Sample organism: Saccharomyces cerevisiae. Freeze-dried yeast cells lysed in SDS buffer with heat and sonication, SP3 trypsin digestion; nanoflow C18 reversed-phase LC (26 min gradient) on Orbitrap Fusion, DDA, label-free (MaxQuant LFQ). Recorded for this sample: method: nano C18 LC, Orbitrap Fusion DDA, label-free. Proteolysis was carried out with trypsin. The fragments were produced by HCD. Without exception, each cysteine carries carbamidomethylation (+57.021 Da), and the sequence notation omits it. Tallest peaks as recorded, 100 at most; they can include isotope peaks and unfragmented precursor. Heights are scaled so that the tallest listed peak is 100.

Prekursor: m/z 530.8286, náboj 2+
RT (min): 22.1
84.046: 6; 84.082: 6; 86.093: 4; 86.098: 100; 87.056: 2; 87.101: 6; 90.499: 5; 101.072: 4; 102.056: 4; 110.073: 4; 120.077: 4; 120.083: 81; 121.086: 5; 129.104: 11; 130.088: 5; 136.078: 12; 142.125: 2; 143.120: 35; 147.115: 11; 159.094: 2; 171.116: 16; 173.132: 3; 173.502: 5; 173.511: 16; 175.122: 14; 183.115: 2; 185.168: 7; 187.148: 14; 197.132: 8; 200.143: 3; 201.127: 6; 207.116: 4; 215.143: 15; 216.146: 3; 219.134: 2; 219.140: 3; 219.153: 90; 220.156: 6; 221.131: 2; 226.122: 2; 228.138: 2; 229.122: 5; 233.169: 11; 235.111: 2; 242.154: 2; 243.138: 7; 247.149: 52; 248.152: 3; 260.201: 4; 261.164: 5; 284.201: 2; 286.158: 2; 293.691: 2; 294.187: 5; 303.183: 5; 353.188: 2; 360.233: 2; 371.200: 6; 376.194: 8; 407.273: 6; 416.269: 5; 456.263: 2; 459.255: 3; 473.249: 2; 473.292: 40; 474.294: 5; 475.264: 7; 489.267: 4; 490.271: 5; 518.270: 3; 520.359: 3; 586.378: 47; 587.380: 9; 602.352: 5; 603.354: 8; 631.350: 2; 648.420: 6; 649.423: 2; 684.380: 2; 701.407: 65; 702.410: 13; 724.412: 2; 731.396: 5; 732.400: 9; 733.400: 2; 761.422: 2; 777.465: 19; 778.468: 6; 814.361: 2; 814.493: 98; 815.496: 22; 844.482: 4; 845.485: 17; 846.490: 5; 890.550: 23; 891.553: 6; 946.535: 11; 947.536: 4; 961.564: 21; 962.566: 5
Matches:
  AVIEQIFLK [high]
Modified residues: none
Elemental formula: C51H85N11O13
Calculated monoisotopic mass: 1059.6328 Da
Matched intensity: 32%
Bond coverage: 7 of 8
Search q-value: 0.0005
Protein: Eukaryotic initiation factor 4F subunit p150 (TIF4631, P39935)
Neutral mass: 1059.643 Da
Marked peaks:
y1 147.115
y2 260.201
y3 407.273
y4 520.359
y5 648.420
y6 777.465
y7 890.550
b2 171.116
b3 284.201
y1-H2O 129.104
y1-NH3 130.088
a2 143.120
int IEQ-H2O 353.188
int IEQ 371.200
int EQIF 518.270
immonium E-H2O 84.046
immonium K-NH3 84.082
immonium L/I 86.098
immonium Q 101.072
immonium E 102.056
immonium F 120.083
immonium L/I isotope 87.101
immonium F isotope 121.086
y5 isotope 649.423
y6 isotope 778.468
y7 isotope 891.553